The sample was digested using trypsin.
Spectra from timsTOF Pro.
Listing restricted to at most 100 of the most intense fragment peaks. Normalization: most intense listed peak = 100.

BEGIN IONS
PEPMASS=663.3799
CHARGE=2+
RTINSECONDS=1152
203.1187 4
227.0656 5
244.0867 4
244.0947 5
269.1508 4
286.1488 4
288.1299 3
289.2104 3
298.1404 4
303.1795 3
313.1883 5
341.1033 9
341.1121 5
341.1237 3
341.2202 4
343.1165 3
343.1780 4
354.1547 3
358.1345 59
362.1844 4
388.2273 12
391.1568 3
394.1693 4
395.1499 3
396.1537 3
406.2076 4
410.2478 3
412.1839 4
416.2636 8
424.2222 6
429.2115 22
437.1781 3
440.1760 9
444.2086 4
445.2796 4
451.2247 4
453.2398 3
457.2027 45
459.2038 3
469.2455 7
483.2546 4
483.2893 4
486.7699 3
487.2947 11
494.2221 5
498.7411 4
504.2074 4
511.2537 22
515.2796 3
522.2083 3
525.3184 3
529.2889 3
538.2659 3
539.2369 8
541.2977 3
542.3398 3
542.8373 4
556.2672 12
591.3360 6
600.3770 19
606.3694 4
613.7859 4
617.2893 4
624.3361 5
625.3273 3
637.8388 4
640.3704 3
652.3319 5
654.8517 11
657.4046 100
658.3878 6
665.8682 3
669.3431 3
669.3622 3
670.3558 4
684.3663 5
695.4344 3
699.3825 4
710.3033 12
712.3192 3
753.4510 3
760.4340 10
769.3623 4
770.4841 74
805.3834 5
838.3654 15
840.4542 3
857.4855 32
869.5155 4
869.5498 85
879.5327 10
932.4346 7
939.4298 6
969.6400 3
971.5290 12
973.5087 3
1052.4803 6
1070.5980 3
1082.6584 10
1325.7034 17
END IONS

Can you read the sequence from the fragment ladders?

Given a precursor m/z of 663.3799 and a charge of 2+, the neutral mass equals 1324.745 Da.

y ladder, read from the C-terminal end, beginning with water plus a proton (19.018):
y2 303.1795: +284.1617 = possibly Q + R
y3 416.2636: +113.0841 = L/I
y4 487.2947: +71.0311 = A
y5 600.3770: +113.0823 = L/I
y6 657.4046: +57.0276 = G
y7 770.4841: +113.0795 = L/I
y8 869.5498: +99.0657 = V
y10 1082.6584: +213.1086 = possibly G + R, or N + V
Intact peptide (MH+) less the final y ion: 243.09 = possibly D + Q, or E + N, or G + W

The b series is read from the N-terminus and starts from a proton (1.007):
b2 244.0947: +243.0874 = possibly D + Q, or E + N, or G + W
b3 358.1345: +114.0398 = N
b4 457.2027: +99.0682 = V
b5 556.2672: +99.0645 = V
b6 669.3622: +113.0950 = L/I

So far the sequence reads <gap 243.0874>NVVLGLAL<gap 284.1617>, with masses in place of the unread parts. Mass does not tell L from I, so L stands for either.

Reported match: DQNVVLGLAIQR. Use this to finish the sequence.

The gap of 243.0874 is DQ, calculated 243.086.
The gap of 284.1617 is QR, calculated 284.160.
Its calculated mass is 1324.746 Da, and the precursor gives 1324.745.

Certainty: firm
Marked peaks: 227.0656 b2-NH3 | 244.0947 b2 | 286.1488 y2-NH3 | 303.1795 y2 | 313.1883 int NVV | 341.1121 b3-NH3 | 358.1345 b3 | 416.2636 y3 | 440.1760 b4-NH3 | 457.2027 b4 | 487.2947 y4 | 538.2659 b5-H2O | 539.2369 b5-NH3 | 556.2672 b5 | 600.3770 y5 | 640.3704 y6-NH3 | 652.3319 b6-NH3 | 657.4046 y6 | 669.3622 b6 | 753.4510 y7-NH3 | 770.4841 y7 | 869.5498 y8 | 1082.6584 y10